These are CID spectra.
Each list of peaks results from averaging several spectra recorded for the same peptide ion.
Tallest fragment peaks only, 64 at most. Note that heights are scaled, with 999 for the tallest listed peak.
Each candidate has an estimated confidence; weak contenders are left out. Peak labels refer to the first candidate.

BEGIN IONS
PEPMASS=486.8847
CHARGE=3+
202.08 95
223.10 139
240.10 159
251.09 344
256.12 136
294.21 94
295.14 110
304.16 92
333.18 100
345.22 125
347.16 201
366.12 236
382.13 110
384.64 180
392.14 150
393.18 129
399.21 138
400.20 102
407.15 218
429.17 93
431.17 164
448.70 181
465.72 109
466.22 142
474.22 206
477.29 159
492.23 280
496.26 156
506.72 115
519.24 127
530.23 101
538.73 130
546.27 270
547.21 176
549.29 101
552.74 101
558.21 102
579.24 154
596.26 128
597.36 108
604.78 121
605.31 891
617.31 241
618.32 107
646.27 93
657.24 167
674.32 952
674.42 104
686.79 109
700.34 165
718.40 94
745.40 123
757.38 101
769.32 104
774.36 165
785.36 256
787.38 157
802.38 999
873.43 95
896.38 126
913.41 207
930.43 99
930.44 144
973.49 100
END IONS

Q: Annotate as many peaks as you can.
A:
- y7, 802.38
- y6, 674.32
- b2, 251.09
- y4, 546.27
- y7-NH3, 785.36
- y5, 617.31
- b3, 366.12
- int DYQ, 407.15
- y8-NH3, 913.41
- b5, 657.24
- y8, 930.44
- a2, 223.10
- y3, 399.21
- y9-NH3 2+, 538.73
- y7-NH3 2+, 393.18
- y10-NH3 2+, 596.26
- y10 2+, 604.78
- y2-NH3, 295.14
- y8 2+, 465.72

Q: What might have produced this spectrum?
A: SYDYQQGAFSHR (secure, 99%)

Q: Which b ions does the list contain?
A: b2, b3 and b5.